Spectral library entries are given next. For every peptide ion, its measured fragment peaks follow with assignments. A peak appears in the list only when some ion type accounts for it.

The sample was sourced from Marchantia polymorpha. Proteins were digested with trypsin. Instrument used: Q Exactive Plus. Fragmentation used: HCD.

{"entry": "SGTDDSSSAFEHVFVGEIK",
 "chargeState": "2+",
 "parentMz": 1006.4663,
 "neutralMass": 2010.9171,
 "ions": [[120.080, 121, "imm F"], [129.102, 324, "y1-18"], [130.086, 181, "y1-17"], [147.112, 472, "y1"], [246.107, 143, "b3"], [260.196, 814, "y2"], [361.133, 155, "b4"], [446.260, 1000, "y4"], [458.150, 205, "b5-18"], [476.163, 244, "b5"], [545.183, 219, "b6-18"], [545.327, 413, "y5"], [692.397, 846, "y6"], [768.886, 372, "y14^2"], [791.465, 295, "y7"], [826.399, 216, "y15^2"], [883.908, 166, "y16^2"], [928.524, 486, "y8"], [934.439, 169, "y17^2"], [997.460, 517, "p-18^2"], [1057.571, 365, "y9"], [1204.636, 582, "y10"], [1221.462, 298, "b12"], [1275.667, 282, "y11"], [1320.527, 337, "b13"], [1362.696, 367, "y12"], [1449.746, 316, "y13"], [1467.608, 235, "b14"], [1536.772, 204, "y14"], [1566.670, 274, "b15"], [1752.733, 203, "b17"]]}
Assignment confidence: near certain

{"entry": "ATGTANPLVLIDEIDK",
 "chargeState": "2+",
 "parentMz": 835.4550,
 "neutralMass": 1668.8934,
 "ions": [[129.102, 94, "y1-18"], [147.112, 113, "y1"], [159.076, 68, "int. TG"], [173.091, 87, "b2"], [212.102, 127, "b3-18"], [229.118, 70, "int. ID"], [313.150, 130, "b4-18"], [331.160, 80, "b4"], [375.223, 58, "y3"], [384.186, 121, "b5-18"], [423.295, 61, "int. PLVL"], [486.261, 60, "y4-18"], [498.235, 103, "b6-18"], [499.214, 93, "b6-17"], [504.264, 66, "y4"], [516.239, 97, "b6"], [577.834, 84, "y10^2"], [619.295, 119, "y5"], [732.377, 172, "y6"], [845.462, 344, "y7"], [944.532, 179, "y8"], [1057.613, 100, "y9"], [1154.667, 1000, "y10"], [1268.709, 254, "y11"], [1339.745, 141, "y12"]]}
Assignment confidence: near certain